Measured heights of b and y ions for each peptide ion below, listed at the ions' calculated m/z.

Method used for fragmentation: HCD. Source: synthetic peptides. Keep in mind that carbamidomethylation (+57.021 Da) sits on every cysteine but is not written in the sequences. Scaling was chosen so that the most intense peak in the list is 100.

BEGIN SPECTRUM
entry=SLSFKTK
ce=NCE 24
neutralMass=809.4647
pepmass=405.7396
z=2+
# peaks
147.113   3 <y1>
201.123   27 <b2>
248.160   4 <y2>
288.155   3 <b3>
305.682   7 <y5^2>
362.224   7 <y6^2>
376.255   5 <y3>
523.324   9 <y4>
610.356   100 <y5>
664.366   2 <b6>
723.440   2 <y6>
END SPECTRUM

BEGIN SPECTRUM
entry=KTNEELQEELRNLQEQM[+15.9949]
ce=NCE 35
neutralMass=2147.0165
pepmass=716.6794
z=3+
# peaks
166.053   100 <y1>
230.150   4 <b2>
294.112   10 <y2>
344.193   3 <b3>
423.154   1 <y3>
473.235   4 <b4>
602.278   12 <b5>
685.849   8 <b11^2>
715.362   11 <b6>
742.871   17 <b12^2>
799.413   15 <b13^2>
843.421   5 <b7>
863.442   14 <b14^2>
927.963   10 <b15^2>
934.441   1 <y7>
972.463   3 <b8>
991.993   4 <b16^2>
1101.506   2 <b9>
END SPECTRUM

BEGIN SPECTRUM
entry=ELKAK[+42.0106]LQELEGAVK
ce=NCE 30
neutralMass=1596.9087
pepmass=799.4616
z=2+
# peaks
147.113   23 <y1>
243.134   9 <b2>
246.181   17 <y2>
317.218   6 <y3>
371.229   7 <b3>
374.240   29 <y4>
442.266   20 <b4>
491.782   3 <b8^2>
503.282   15 <y5>
548.324   1 <b9^2>
612.372   22 <b5>
612.845   3 <b10^2>
616.366   13 <y6>
641.356   7 <b11^2>
676.875   4 <b12^2>
678.398   100 <y12^2>
725.456   12 <b6>
726.409   2 <b13^2>
734.940   31 <y13^2>
745.409   17 <y7>
853.514   7 <b7>
873.468   36 <y8>
982.557   11 <b8>
986.552   55 <y9>
1095.641   4 <b9>
1156.657   43 <y10>
1224.683   5 <b10>
1227.694   66 <y11>
1352.742   7 <b12>
1355.789   9 <y12>
1451.810   3 <b13>
END SPECTRUM

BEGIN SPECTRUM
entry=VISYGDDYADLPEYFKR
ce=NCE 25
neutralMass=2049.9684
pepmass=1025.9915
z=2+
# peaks
175.119   17 <y1>
213.160   24 <b2>
300.192   18 <b3>
303.214   9 <y2>
450.282   15 <y3>
463.255   2 <b4>
520.277   3 <b5>
613.346   13 <y4>
635.304   8 <b6>
651.330   3 <y10^2>
708.843   4 <y11^2>
742.388   3 <y5>
750.330   14 <b7>
766.357   3 <y12^2>
794.868   13 <y13^2>
839.441   97 <y6>
876.399   33 <y14^2>
913.394   7 <b8>
919.915   100 <y15^2>
952.525   61 <y7>
976.457   12 <y16^2>
984.431   5 <b9>
1067.552   30 <y8>
1099.458   25 <b10>
1138.589   31 <y9>
1212.542   9 <b11>
1301.652   22 <y10>
1416.679   12 <y11>
1531.706   7 <y12>
1588.728   20 <y13>
1751.791   4 <y14>
1838.823   11 <y15>
END SPECTRUM

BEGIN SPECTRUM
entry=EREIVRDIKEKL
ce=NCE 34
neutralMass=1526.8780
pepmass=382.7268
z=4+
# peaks
132.102   5 <y1>
259.171   2 <y4^2>
260.197   17 <y2>
286.151   7 <b2>
315.713   16 <y5^2>
389.239   10 <y3>
392.227   20 <b6^2>
415.194   10 <b3>
423.570   1 <b10^3>
449.741   100 <b7^2>
466.268   3 <b11^3>
500.811   2 <y8^2>
506.283   3 <b8^2>
517.334   36 <y4>
528.278   8 <b4>
570.330   7 <b9^2>
627.346   7 <b5>
634.852   3 <b10^2>
END SPECTRUM

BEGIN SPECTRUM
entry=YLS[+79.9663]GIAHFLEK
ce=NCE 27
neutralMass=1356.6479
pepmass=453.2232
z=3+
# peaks
147.113   83 <y1>
276.155   28 <y2>
277.155   48 <b2>
337.187   26 <y5^2>
372.706   26 <y6^2>
389.239   31 <y3>
411.681   21 <b7^2>
429.248   11 <y7^2>
444.153   10 <b3>
457.758   47 <y8^2>
485.215   11 <b8^2>
536.308   65 <y4>
541.258   73 <y9^2>
541.757   50 <b9^2>
673.367   55 <y5>
744.404   100 <y6>
914.509   12 <y8>
END SPECTRUM